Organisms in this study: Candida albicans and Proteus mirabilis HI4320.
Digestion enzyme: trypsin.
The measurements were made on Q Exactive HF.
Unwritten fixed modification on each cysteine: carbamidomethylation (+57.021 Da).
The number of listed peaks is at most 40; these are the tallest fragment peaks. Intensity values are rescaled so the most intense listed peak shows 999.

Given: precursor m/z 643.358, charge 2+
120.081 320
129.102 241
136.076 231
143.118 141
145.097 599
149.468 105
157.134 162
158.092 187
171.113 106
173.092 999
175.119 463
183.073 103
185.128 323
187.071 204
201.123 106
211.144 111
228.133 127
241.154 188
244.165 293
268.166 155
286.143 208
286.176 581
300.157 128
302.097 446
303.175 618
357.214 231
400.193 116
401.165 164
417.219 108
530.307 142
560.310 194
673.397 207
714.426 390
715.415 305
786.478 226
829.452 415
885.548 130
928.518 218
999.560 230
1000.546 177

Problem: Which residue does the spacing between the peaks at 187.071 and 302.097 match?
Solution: Gap of 115.026 observed, consistent with residue mass 115.027 for aspartate (D).

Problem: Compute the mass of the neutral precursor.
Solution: 1284.701 Da, which is the difference m/z − 1.00728 multiplied by 2.

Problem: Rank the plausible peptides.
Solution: DADVVLISAGVAR
ID confidence: 0.98

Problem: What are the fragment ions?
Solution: 158.092 [y1-NH3] | 175.119 [y1] | 187.071 [b2] | 228.133 [int AGV] | 302.097 [b3] | 401.165 [b4] | 560.310 [y6] | 673.397 [y7] | 786.478 [y8] | 885.548 [y9]

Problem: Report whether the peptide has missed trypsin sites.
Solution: Count: 0.

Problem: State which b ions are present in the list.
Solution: b2, b3 and b4.

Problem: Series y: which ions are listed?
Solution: y1, y6, y7, y8 and y9.

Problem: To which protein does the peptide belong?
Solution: Malate dehydrogenase (mdh, B4F2A1, Proteus mirabilis), residues 69 to 81.